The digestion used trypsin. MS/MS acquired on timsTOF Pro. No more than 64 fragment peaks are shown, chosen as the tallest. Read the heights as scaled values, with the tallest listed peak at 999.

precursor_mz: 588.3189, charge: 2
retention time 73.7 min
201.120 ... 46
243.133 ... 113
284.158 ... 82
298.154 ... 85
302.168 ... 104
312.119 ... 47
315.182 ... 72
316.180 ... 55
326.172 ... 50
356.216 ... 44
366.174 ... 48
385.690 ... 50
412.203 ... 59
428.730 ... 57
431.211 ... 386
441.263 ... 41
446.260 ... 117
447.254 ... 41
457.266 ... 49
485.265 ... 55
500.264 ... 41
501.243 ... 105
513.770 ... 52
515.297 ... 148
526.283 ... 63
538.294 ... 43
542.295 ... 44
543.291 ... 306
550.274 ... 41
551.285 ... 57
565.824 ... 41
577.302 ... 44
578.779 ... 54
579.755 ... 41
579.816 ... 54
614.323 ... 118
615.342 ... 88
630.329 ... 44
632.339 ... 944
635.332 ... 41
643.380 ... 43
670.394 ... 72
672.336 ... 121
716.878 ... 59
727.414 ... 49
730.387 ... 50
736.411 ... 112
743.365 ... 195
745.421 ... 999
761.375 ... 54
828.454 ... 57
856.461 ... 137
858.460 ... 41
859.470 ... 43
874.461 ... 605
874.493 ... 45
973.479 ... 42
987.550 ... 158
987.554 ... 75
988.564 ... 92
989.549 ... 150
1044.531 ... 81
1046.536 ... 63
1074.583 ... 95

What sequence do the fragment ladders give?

Charge 2+ and m/z 588.3189 put the neutral mass of the precursor at 1174.623 Da.

y ions: C-terminus first, starting mass water plus a proton (19.018):
y 446.260: +427.242 = an unresolved gap
y 632.339: +186.079 = W
y 745.421: +113.082 = L/I
y 874.461: +129.040 = E
y 987.550: +113.089 = L/I
y 1074.583: +87.033 = S
From the final y ion to the full peptide (MH+): 101.05 = T

b series, read from the N-terminus, starting from a proton (1.007):
b 302.168: +301.161 = an unresolved gap
b 431.211: +129.043 = E
b 858.460: +427.249 = an unresolved gap
b 1044.531: +186.071 = a gap that could be W, or A + D, or E + G
MH+ minus water minus the last b ion: 113.09 = L/I

Across the two ladders, b 858.460 to the complement of y 446.260: 128.08 = K

Putting the steps together: TSLELWK(186.071 Da)L. This is not a full sequence. Mass does not tell L from I, so L stands for either.

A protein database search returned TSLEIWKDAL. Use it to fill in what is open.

186.071 Da is DA, whose residues add up to 186.064.
Its calculated mass is 1174.623 Da, and the precursor gives 1174.623.

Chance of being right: 0.99
Annotation:
446.260  y4
632.339  y5
745.421  y6
874.461  y7
987.550  y8
1074.583  y9
302.168  b3
431.211  b4
858.460  b7
1044.531  b9
614.323  y5-18
727.414  y6-18
856.461  y7-18
428.730  y7-18^2+
485.265  y8-18^2+
284.158  b3-18
526.283  b5-18
513.770  b9-18^2+
243.133  LE internal
315.182  WK internal
356.216  LEI internal
501.243  WKDA internal
542.295  LEIW internal
543.291  IWKD internal
859.470  b7 isotope